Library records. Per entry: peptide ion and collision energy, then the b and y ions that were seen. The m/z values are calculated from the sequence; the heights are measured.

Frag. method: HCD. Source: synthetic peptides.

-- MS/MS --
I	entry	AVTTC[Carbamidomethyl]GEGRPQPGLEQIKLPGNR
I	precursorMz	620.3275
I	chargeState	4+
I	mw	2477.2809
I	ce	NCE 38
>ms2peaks
m/z: 171.113 I: 43 id: b_2
m/z: 175.119 I: 12 id: y_1
m/z: 222.122 I: 3 id: y_4++
m/z: 272.160 I: 9 id: b_3
m/z: 342.711 I: 4 id: y_6++
m/z: 346.183 I: 4 id: y_3
m/z: 443.236 I: 100 id: y_4
m/z: 463.283 I: 3 id: y_8++
m/z: 527.804 I: 5 id: y_9++
m/z: 556.320 I: 53 id: y_5
m/z: 584.346 I: 2 id: y_10++
m/z: 587.336 I: 8 id: y_16+++
m/z: 630.350 I: 3 id: y_17+++
m/z: 649.357 I: 20 id: y_18+++
m/z: 661.383 I: 12 id: y_12++
m/z: 684.415 I: 56 id: y_6
m/z: 702.701 I: 21 id: y_19+++
m/z: 730.716 I: 3 id: b_21+++
m/z: 736.383 I: 9 id: y_20+++
m/z: 770.066 I: 9 id: y_21+++
m/z: 797.499 I: 19 id: y_7
m/z: 880.500 I: 7 id: y_16++
m/z: 925.558 I: 12 id: y_8
m/z: 973.532 I: 13 id: y_18++
m/z: 1053.547 I: 16 id: y_19++
m/z: 1321.759 I: 5 id: y_12

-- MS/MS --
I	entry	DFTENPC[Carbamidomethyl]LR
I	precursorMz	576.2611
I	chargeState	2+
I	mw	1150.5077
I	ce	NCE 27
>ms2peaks
m/z: 175.119 I: 9 id: y_1
m/z: 263.103 I: 35 id: b_2
m/z: 273.147 I: 3 id: y_4++
m/z: 288.203 I: 3 id: y_2
m/z: 330.168 I: 4 id: y_5++
m/z: 364.150 I: 15 id: b_3
m/z: 394.690 I: 1 id: y_6++
m/z: 445.213 I: 9 id: y_7++
m/z: 448.234 I: 4 id: y_3
m/z: 493.193 I: 3 id: b_4
m/z: 518.748 I: 1 id: y_8++
m/z: 545.286 I: 100 id: y_4
m/z: 607.236 I: 3 id: b_5
m/z: 659.329 I: 72 id: y_5
m/z: 704.289 I: 1 id: b_6
m/z: 788.372 I: 43 id: y_6
m/z: 864.319 I: 1 id: b_7
m/z: 889.420 I: 63 id: y_7
m/z: 977.403 I: 1 id: b_8

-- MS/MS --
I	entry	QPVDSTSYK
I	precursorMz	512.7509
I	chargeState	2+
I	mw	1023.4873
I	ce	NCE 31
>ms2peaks
m/z: 147.113 I: 34 id: y_1
m/z: 310.176 I: 26 id: y_2
m/z: 325.187 I: 2 id: b_3
m/z: 397.208 I: 21 id: y_3
m/z: 400.195 I: 3 id: y_7++
m/z: 448.722 I: 8 id: y_8++
m/z: 498.256 I: 17 id: y_4
m/z: 585.288 I: 50 id: y_5
m/z: 700.315 I: 100 id: y_6
m/z: 799.383 I: 53 id: y_7
m/z: 878.389 I: 4 id: b_8
m/z: 896.436 I: 4 id: y_8

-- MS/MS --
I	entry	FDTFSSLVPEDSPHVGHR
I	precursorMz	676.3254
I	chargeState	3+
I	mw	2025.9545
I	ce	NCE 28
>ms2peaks
m/z: 175.119 I: 4 id: y_1
m/z: 263.103 I: 20 id: b_2
m/z: 303.167 I: 2 id: y_5++
m/z: 312.178 I: 1 id: y_2
m/z: 351.693 I: 1 id: y_6++
m/z: 364.150 I: 18 id: b_3
m/z: 369.199 I: 8 id: y_3
m/z: 395.209 I: 3 id: y_7++
m/z: 452.723 I: 3 id: y_8++
m/z: 468.268 I: 3 id: y_4
m/z: 511.219 I: 1 id: b_4
m/z: 517.244 I: 2 id: y_9++
m/z: 565.771 I: 100 id: y_10++
m/z: 598.251 I: 2 id: b_5
m/z: 605.327 I: 2 id: y_5
m/z: 615.305 I: 26 id: y_11++
m/z: 671.847 I: 6 id: y_12++
m/z: 685.283 I: 1 id: b_6
m/z: 702.379 I: 6 id: y_6
m/z: 715.363 I: 10 id: y_13++
m/z: 758.879 I: 25 id: y_14++
m/z: 780.354 I: 3 id: b_14++
m/z: 789.411 I: 8 id: y_7
m/z: 798.367 I: 2 id: b_7
m/z: 832.413 I: 6 id: y_15++
m/z: 882.937 I: 5 id: y_16++
m/z: 904.438 I: 4 id: y_8
m/z: 940.450 I: 3 id: y_17++
m/z: 1033.481 I: 3 id: y_9
m/z: 1130.534 I: 45 id: y_10
m/z: 1229.602 I: 2 id: y_11

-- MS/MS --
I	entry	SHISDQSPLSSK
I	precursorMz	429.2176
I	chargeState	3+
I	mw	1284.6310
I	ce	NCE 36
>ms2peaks
m/z: 147.113 I: 20 id: y_1
m/z: 225.098 I: 100 id: b_2
m/z: 234.145 I: 16 id: y_2
m/z: 266.160 I: 14 id: y_5++
m/z: 321.177 I: 42 id: y_3
m/z: 338.182 I: 43 id: b_3
m/z: 425.214 I: 7 id: b_4
m/z: 434.261 I: 15 id: y_4
m/z: 531.314 I: 31 id: y_5
m/z: 540.241 I: 20 id: b_5
m/z: 618.346 I: 6 id: y_6
m/z: 668.300 I: 4 id: b_6

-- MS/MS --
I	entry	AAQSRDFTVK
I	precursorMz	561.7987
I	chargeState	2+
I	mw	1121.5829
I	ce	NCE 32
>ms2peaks
m/z: 143.081 I: 18 id: b_2
m/z: 147.113 I: 96 id: y_1
m/z: 246.181 I: 39 id: y_2
m/z: 271.140 I: 4 id: b_3
m/z: 347.229 I: 10 id: y_3
m/z: 388.688 I: 3 id: b_7++
m/z: 439.212 I: 10 id: b_8++
m/z: 488.746 I: 1 id: b_9++
m/z: 490.762 I: 20 id: y_8++
m/z: 494.297 I: 26 id: y_4
m/z: 514.273 I: 6 id: b_5
m/z: 526.280 I: 18 id: y_9++
m/z: 609.324 I: 4 id: y_5
m/z: 629.300 I: 49 id: b_6
m/z: 765.425 I: 3 id: y_6
m/z: 776.369 I: 22 id: b_7
m/z: 852.457 I: 18 id: y_7
m/z: 877.416 I: 100 id: b_8
m/z: 976.485 I: 77 id: b_9
m/z: 980.516 I: 15 id: y_8
m/z: 1051.553 I: 2 id: y_9

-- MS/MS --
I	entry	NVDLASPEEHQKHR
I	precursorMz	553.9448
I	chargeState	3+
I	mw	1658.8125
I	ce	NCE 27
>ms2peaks
m/z: 175.119 I: 1 id: y_1
m/z: 214.119 I: 15 id: b_2
m/z: 312.178 I: 2 id: y_2
m/z: 329.146 I: 7 id: b_3
m/z: 353.199 I: 1 id: y_5++
m/z: 417.720 I: 1 id: y_6++
m/z: 440.273 I: 1 id: y_3
m/z: 442.230 I: 2 id: b_4
m/z: 513.267 I: 1 id: b_5
m/z: 530.768 I: 11 id: y_8++
m/z: 568.331 I: 1 id: y_4
m/z: 574.284 I: 17 id: y_9++
m/z: 609.802 I: 26 id: y_10++
m/z: 666.344 I: 18 id: y_11++
m/z: 705.390 I: 1 id: y_5
m/z: 723.858 I: 100 id: y_12++
m/z: 773.392 I: 2 id: y_13++
m/z: 834.433 I: 1 id: y_6
m/z: 1060.528 I: 2 id: y_8
m/z: 1147.560 I: 1 id: y_9